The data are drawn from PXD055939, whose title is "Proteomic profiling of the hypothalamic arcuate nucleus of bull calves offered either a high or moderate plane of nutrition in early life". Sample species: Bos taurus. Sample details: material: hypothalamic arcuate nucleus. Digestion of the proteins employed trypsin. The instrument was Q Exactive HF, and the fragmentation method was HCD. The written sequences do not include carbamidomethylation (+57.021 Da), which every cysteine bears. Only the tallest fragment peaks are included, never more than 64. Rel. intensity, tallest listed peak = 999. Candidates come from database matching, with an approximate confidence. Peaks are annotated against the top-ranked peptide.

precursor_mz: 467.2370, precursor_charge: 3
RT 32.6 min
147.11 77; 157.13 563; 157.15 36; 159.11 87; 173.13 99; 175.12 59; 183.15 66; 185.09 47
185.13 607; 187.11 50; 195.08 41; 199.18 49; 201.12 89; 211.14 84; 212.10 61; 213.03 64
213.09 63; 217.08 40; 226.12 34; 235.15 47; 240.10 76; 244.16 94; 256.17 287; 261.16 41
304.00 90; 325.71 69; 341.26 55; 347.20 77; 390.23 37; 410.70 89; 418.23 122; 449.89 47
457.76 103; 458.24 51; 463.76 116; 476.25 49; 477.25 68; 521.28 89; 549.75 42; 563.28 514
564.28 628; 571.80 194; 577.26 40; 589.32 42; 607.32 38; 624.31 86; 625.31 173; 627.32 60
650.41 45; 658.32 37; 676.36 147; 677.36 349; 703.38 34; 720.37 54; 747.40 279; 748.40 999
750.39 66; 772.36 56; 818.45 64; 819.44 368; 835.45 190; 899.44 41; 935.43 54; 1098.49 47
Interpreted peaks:
y1 147.11
y2 244.16
y5 650.41
y5^2+ 325.71
y6^2+ 390.23
y7^2+ 463.76
y8^2+ 521.28
y9^2+ 571.80
y9-NH3^2+ 563.28
y10-NH3^2+ 627.32
b2-H2O 240.10
Candidate sequences: {"EQTDFEHRIPK": "99%"}
Chemical formula: C61H94N18O20
Monoisotopic mass: 1398.6892 Da
Explained intensity: 16%
Cleavages seen: 7 of 10
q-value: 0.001
Stretches of unproven order: E1-Q2, H7-I9
Likely co-fragmented peptide: ISVYYNEASSHK, charge 3, m/z 466.56; its peaks: b2 201.12, y4 458.24, y6 658.32, y7 772.36, y8 935.43, y9 1098.49